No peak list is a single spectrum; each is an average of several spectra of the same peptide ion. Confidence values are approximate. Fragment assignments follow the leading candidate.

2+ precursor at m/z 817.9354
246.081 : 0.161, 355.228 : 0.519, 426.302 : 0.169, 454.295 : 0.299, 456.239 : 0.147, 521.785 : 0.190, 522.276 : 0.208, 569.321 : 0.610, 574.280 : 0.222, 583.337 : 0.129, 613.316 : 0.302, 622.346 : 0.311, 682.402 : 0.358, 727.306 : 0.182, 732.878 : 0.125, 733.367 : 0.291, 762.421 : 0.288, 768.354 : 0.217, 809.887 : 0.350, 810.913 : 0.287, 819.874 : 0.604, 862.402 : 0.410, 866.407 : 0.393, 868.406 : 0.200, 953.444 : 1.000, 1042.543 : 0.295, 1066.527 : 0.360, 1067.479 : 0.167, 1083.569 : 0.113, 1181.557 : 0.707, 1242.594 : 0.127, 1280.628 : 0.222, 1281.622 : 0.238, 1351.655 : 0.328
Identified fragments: 622.346 (y6), 866.407 (y8 +DE), 953.444 (y9 +S), 1066.527 (y10 +L), 1181.557 (y11 +D), 1280.628 (y12 +V), 1351.655 (y13 +A), 732.878 (y14^2 +I), 355.228 (b4), 454.295 (b5 +V), 569.321 (b6 +D), 682.402 (b7 +L), 426.302 (a5), 1281.622 (y12 iso1)
Shortlist:
  IGIAVDLSDESAFAVK (99%)
Modified residues: none
Theoretical neutral mass: 1633.8563 Da
Backbone bonds with an ion: 8 of 15
Residues the ladder does not order: I1-G2, D9-E10, S11-K16

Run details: Species: Zea mays. The experiment used CID for fragmentation.